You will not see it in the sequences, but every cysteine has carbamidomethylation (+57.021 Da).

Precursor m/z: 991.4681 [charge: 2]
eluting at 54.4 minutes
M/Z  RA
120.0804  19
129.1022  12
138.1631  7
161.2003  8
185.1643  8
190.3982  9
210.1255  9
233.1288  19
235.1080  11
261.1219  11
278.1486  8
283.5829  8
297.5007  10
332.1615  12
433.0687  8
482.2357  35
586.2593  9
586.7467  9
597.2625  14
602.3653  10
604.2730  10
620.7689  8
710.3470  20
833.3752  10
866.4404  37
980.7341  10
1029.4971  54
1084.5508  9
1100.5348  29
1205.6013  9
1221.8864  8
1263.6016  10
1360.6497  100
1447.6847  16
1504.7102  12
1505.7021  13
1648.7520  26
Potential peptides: {"FSVGSGSPYAYGVLDSGYR": "99%"}
Chemical formula: C90H128N22O29
Calculated monoisotopic mass: 1980.9218 Da
Error: -0.1 ppm
Intensity explained: 73%
Bond coverage: 12 of 18
Measured neutral mass: 1980.922 Da
Identified fragments:
* 120.0804 = imm F
* 233.1288 = internal PY-CO
* 235.1080 = b2
* 261.1219 = internal PY
* 332.1615 = internal PYA
* 482.2357 = y4
* 597.2625 = y5
* 604.2730 = b7-H2O
* 710.3470 = y6
* 866.4404 = y8
* 1029.4971 = y9
* 1100.5348 = y10
* 1263.6016 = y11
* 1360.6497 = y12
* 1447.6847 = y13
* 1504.7102 = y14
* 1505.7021 = y14 isotope
* 1648.7520 = y16

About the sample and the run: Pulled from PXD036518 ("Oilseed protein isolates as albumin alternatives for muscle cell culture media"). The proteins had been digested by trypsin. These are HCD spectra acquired on Orbitrap Exploris 480.